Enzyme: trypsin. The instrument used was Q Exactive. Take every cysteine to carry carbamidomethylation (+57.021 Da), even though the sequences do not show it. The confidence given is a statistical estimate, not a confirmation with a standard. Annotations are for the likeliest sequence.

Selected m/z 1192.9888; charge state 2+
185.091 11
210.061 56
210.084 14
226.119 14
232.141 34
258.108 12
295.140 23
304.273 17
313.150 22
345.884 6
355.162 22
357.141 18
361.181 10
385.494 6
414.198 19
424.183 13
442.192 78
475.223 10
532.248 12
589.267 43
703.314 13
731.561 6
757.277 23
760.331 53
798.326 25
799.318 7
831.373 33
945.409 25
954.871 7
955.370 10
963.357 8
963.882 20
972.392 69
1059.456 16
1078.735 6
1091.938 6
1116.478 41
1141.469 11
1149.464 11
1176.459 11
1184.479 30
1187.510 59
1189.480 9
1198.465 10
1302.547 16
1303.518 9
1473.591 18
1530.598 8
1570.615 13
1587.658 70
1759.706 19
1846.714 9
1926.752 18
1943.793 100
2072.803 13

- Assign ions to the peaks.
  232.141 = y2+ +GR, 361.181 = y3+ +E, 475.223 = y4+ +N, 532.248 = y5+ +G, 589.267 = y6+ +G, 703.314 = y7+ +N, 760.331 = y8+ +G, 831.373 = y9+ +A, 945.409 = y10+ +N, 1059.456 = y11+ +N, 1116.478 = y12+ +G, 1187.510 = y13+ +A, 1302.547 = y14+ +D, 1473.591 = y16+ +GN, 1530.598 = y17+ +G, 1587.658 = y18+ +G, 1759.706 = y20+ +GD, 1846.714 = y21+ +S, 1943.793 = y22+ +P, 972.392 = y22++, 2072.803 = y23+ +E, 1149.464 = y25++ +PQ, 185.091 = b2+ +SP, 313.150 = b3+ +Q, 442.192 = b4+ +E, 798.326 = b8+, 1198.465 = b13+, 1570.615 = y18-NH3+, 1926.752 = y22-NH3+, 963.882 = y22-NH3++, 1091.938 = y24-H2O++, 295.140 = b3-H2O+, 424.183 = b4-H2O+, 414.198 = a4+, 1184.479 = precursor-NH3++, 226.119 = int. PQ, 258.108 = int. QE, 355.162 = int. PQE, 357.141 = int. PSGD

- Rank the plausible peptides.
  1. SPQEPSGDGGGNDAGNNAGNGGNEGR	confident, 99%

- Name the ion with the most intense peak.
  m/z 1943.793 is due to y22+, that is, the last 22 residues (PSGDGGGNDAGNNAGNGGNEGR), charge 1+.

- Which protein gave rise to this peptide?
  Dense granule protein 6 (GRA6, Q27003), residues 178 to 203; number of other genes with the same peptide: 2.